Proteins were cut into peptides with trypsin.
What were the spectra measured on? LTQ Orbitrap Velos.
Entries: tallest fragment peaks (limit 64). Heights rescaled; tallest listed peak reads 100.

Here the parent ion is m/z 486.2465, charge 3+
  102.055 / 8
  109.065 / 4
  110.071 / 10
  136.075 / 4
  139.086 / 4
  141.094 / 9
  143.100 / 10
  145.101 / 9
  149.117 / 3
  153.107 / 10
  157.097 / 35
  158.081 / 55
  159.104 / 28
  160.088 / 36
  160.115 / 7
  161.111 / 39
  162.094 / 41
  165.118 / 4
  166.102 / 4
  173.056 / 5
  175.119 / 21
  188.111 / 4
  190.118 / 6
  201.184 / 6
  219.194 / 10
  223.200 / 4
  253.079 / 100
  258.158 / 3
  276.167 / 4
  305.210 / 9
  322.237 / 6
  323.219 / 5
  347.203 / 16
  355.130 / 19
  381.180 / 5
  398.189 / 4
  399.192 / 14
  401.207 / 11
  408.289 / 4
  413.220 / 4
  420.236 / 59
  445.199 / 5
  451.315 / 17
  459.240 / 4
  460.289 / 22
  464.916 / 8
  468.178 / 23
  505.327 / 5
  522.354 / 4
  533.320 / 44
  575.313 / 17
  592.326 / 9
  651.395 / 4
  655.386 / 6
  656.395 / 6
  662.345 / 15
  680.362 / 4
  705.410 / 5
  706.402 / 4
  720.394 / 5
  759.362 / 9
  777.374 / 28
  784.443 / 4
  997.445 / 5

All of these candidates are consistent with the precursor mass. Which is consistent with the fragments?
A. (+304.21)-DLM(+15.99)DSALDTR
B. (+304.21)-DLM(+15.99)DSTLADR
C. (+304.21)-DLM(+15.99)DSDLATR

(+304.21)-DLM(+15.99)DSDLATR, listed as C.

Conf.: 0.99
Labelled peaks: 420.236 b1, 533.320 b2, 777.374 y7, 460.289 y4, 175.119 y1, 575.313 y5, 347.203 y3, 662.345 y6, 305.210 cleaved tag, 759.362 y7-H2O, 464.916 precursor-CH4SO^3, 505.327 a2, 997.445 b6, 276.167 y2, 680.362 b3, 258.158 y2-H2O